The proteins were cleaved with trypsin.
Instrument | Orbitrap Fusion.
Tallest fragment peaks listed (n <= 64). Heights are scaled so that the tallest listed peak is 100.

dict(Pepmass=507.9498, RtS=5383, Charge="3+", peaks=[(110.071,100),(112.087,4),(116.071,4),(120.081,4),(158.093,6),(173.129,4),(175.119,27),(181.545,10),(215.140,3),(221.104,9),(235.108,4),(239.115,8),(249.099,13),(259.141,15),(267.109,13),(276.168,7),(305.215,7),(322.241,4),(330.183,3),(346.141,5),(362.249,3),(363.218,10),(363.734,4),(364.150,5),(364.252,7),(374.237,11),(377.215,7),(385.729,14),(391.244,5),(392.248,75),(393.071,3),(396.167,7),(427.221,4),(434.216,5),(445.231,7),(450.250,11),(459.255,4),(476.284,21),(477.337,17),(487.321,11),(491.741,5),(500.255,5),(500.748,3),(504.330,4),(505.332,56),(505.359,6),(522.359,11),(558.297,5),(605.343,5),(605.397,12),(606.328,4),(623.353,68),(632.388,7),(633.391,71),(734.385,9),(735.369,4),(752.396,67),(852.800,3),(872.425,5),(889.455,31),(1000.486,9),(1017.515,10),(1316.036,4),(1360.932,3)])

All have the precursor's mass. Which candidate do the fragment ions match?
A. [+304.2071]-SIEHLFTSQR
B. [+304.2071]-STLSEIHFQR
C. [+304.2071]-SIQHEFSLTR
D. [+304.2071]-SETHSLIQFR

Choose C, [+304.2071]-SIQHEFSLTR.

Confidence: 99%
Peak labels:
mz,ion
175.119,y1
276.168,y2
476.284,y4
623.353,y5
752.396,y6
889.455,y7
445.231,y7^2
1017.515,y8
392.248,b1
505.332,b2
633.391,b3
385.729,b4^2
450.250,b5^2
158.093,y1-NH3
259.141,y2-NH3
459.255,y4-NH3
605.343,y5-H2O
606.328,y5-NH3
734.385,y6-H2O
735.369,y6-NH3
872.425,y7-NH3
1000.486,y8-NH3
500.255,y8-H2O^2
500.748,y8-NH3^2
487.321,b2-H2O
377.215,b4-NH3^2
558.297,b7-H2O^2
364.252,a1
477.337,a2
605.397,a3
215.140,int LT
235.108,int FS
239.115,int HE-CO
249.099,int HE-H2O
267.109,int HE
346.141,int EFS-H2O
364.150,int EFS
110.071,imm H
112.087,imm R-NH3
120.081,imm F
305.215,tag ion